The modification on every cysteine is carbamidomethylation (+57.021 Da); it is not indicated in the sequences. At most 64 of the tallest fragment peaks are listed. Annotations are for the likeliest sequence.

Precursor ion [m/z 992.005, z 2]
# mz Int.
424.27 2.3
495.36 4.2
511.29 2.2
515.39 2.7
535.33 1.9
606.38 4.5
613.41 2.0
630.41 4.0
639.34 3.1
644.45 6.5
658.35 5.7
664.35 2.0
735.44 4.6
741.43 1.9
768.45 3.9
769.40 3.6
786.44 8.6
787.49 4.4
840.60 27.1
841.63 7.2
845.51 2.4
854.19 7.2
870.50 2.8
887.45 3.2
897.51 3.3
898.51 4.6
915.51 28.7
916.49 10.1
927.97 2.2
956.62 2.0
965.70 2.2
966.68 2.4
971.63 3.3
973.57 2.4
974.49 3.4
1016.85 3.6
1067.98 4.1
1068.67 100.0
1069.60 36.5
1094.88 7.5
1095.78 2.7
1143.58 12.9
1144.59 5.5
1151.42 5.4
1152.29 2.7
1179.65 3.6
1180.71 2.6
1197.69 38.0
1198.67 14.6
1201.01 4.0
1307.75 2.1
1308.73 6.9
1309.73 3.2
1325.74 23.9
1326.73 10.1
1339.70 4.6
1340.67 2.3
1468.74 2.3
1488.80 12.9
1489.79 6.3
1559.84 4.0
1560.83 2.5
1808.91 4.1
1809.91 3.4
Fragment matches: 515.39: y(4), 644.45: y(5) +E, 840.60: y(7) +PV, 971.63: y(8) +M, 1068.67: y(9) +P, 1197.69: y(10) +E, 1325.74: y(11) +Q, 1488.80: y(12) +Y, 1559.84: y(13) +A, 854.19: y(14)++ +F, 424.27: b(3) +YLF, 495.36: b(4) +A, 658.35: b(5) +Y, 786.44: b(6) +Q, 915.51: b(7) +E, 1143.58: b(9) +PM, 1339.70: b(11) +PV, 1468.74: b(12) +E, 1808.91: b(15) +QLV, 1179.65: y(10)-H2O, 1307.75: y(11)-H2O, 1308.73: y(11)-NH3, 768.45: b(6)-H2O, 897.51: b(7)-H2O, 898.51: b(7)-NH3, 630.41: a(5), 887.45: a(7), 787.49: b(6) M+1, 841.63: y(7) M+1, 916.49: b(7) M+1, 1069.60: y(9) M+1, 1144.59: b(9) M+1, 1198.67: y(10) M+1, 1309.73: y(11)-NH3 M+1, 1326.73: y(11) M+1, 1340.67: b(11) M+1, 1489.79: y(12) M+1, 1560.83: y(13) M+1, 1809.91: b(15) M+1
Match: YLFAYQEPMPVEQLVR
Estimated confidence: 0.99
Mods: none
Monoisotopic mass: 1981.9972 Da
Matched intensity: 85%
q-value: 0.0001
Protein: Proteasome subunit alpha type (CHLRE_10g418100v5, A8ID63)
Position in protein: 100-115
Species: Chlamydomonas reinhardtii
Order not shown by the fragments: Y1-L2, P10-V11, Q13-V15

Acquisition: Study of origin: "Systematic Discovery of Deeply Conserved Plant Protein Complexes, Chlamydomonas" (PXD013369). The sample was taken from Chlamydomonas reinhardtii. Recorded for this sample: run type: fraction series; material: whole cells; fraction: 50. enzyme=trypsin. Which fragmentation method? CID. Fragment m/z values are accurate only to about 0.5.